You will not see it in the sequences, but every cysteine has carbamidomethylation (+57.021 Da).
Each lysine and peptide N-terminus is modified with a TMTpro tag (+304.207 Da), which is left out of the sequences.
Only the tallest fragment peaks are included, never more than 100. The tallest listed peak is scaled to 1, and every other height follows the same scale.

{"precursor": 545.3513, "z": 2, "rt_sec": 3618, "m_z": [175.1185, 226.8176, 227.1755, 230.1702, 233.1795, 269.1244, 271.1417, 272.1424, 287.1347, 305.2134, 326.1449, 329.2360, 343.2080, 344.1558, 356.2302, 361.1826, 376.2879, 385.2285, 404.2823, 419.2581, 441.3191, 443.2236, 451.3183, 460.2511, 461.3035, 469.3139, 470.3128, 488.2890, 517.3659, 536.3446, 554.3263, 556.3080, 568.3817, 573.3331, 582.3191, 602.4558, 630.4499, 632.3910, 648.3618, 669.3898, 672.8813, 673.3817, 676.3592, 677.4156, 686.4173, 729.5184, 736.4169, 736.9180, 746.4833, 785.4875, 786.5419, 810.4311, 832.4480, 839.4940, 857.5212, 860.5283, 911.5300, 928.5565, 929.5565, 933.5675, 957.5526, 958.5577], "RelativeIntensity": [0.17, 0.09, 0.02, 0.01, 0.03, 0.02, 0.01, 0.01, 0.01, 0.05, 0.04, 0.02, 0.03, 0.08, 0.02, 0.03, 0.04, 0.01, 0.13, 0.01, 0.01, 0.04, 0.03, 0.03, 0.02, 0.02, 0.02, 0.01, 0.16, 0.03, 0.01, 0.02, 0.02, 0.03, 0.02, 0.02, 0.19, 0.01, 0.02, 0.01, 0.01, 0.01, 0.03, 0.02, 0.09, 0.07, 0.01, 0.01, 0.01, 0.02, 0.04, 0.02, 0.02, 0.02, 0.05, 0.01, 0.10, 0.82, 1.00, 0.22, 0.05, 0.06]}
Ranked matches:
#1 VILVGER (0.99)
Modifications: only the fixed ones; Formula: C43[13C]7H89N11[15N]2O13; Theoretical neutral mass: 1088.6878 Da; Precursor error: +0.2 ppm; Bond coverage: 6 of 6; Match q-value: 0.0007; Residues whose order the peaks leave open: none
Peak annotations: 630.4499 = b3, 175.1185 = y1, 517.3659 = b2, 404.2823 = b1, 686.4173 = y6, 344.1558 = y3-NH3, 729.5184 = b4, 305.2134 = cleaved tag, 376.2879 = a1, 443.2236 = y4-NH3, 786.5419 = b5, 361.1826 = y3, 573.3331 = y5, 536.3446 = p-H2O++, 460.2511 = y4, 556.3080 = y5-NH3, 602.4558 = a3, 669.3898 = y6-NH3, 287.1347 = y2-NH3

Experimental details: Digestion was done with trypsin. The instrument in this experiment was Orbitrap Fusion Lumos.